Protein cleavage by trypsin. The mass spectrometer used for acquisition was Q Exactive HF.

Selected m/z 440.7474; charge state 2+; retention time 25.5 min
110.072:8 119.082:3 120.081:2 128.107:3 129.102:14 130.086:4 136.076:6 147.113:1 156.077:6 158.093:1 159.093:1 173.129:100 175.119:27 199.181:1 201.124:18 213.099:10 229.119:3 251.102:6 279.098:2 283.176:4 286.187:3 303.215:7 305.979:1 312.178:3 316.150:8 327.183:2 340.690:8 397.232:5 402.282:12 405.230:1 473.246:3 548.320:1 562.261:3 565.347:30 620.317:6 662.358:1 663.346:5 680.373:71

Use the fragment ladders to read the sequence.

Since the precursor at m/z 440.7474 has charge 2+, its neutral mass is 879.480 Da.

The y ions, taken from the C-terminus, build up from water plus a proton (19.018):
y1 175.119: +156.101 = R
y2 303.215: +128.096 = K
y3 402.282: +99.067 = V
y4 565.347: +163.065 = Y
y5 680.373: +115.026 = D
From the last y ion to the intact peptide (MH+): 200.11 = a gap, perhaps L/I + S, or T + V

b series (read from the N-terminus; start 1.007, a proton):
b2 201.124: +200.117 = a gap, perhaps L/I + S, or T + V
b3 316.150: +115.026 = D

So far the sequence reads [200.117]DYVKR, with masses in place of the unread parts.

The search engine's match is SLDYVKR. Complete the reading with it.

200.117 = SL (calculated 200.116)
Total: 879.481 Da calculated, 879.480 Da from the precursor.

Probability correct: 99%
Labelled peaks:
  175.12 y1
  303.22 y2
  402.28 y3
  565.35 y4
  283.18 y4++
  680.37 y5
  340.69 y5++
  397.23 y6++
  201.12 b2
  316.15 b3
  158.09 y1-NH3
  286.19 y2-NH3
  548.32 y4-NH3
  662.36 y5-H2O
  663.35 y5-NH3
  173.13 a2
  229.12 internal LD
  251.10 internal DY-CO
  279.10 internal DY
  136.08 imm. Y